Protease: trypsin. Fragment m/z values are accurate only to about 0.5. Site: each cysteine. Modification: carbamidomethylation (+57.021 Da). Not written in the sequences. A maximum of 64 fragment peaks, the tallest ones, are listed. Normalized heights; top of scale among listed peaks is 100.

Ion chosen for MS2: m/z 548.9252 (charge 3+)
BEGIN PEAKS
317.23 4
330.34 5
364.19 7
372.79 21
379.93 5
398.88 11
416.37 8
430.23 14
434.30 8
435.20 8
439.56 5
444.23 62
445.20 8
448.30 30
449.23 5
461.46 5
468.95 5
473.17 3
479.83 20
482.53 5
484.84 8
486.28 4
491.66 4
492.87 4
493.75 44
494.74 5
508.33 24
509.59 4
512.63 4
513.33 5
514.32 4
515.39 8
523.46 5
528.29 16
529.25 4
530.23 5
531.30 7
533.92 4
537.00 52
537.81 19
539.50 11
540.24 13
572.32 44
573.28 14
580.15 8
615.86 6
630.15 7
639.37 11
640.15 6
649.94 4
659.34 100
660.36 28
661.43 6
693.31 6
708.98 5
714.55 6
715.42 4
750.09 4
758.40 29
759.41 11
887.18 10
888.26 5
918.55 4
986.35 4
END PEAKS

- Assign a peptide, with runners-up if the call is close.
  CGMHSGPCVSGVVGLK [very strong, 99%]

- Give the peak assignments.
  y3 at 317.23; y4 at 416.37; b8-H2O++ at 435.20; b8++ at 444.23; b9++ at 493.75; y10++ at 508.33; y5 at 515.39; y11++ or b10++ at 537.00; y6 at 572.32; y6 iso1 at 573.28; b6 at 630.15; y7 at 659.34; y7 iso1 at 660.36; b14++ at 693.31; y8 at 758.40; y8 iso1 at 759.41; b8 at 887.18; b8 iso1 at 888.26; y9 at 918.55; b9 at 986.35

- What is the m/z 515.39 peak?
  The ion y5 accounts for m/z 515.39: the last 5 residues (VVGLK), charge 1+.